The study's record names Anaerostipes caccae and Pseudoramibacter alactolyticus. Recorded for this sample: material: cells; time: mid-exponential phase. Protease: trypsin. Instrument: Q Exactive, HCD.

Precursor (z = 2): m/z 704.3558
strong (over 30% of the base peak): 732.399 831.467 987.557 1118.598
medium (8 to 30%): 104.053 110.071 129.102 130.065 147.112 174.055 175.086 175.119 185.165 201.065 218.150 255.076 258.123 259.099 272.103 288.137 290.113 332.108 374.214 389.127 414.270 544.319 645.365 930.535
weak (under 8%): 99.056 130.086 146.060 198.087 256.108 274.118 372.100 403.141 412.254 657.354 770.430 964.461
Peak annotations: 175.119: y1+ | 374.214: y3+ | 544.319: y5+ | 645.365: y6+ | 732.399: y7+ | 831.467: y8+ | 930.535: y9+ | 987.557: y10+ | 1118.598: y11+ | 290.113: b2+ | 272.103: b2-H2O+ | 403.141: b3-H2O+ | 288.137: MGV internal | 104.053: M immonium
Hits:
* AW[Dioxidation]MGVVSTGLAQR (confidence 85%)
PTMs: dioxidation on W2; Formula: C60H98N18O19S; Calculated monoisotopic mass: 1406.6976 Da; Precursor mass error: -0.4 ppm; Protein: Acyl-CoA dehydrogenase, C-terminal domain protein (HMP0721_1528, E6MHP3); Location: 243-255; Protein's organism: Pseudoramibacter alactolyticus; Observed mass: 1406.697 Da; Order not fixed by the main ion series: A1-W2, G9-L10, A11-Q12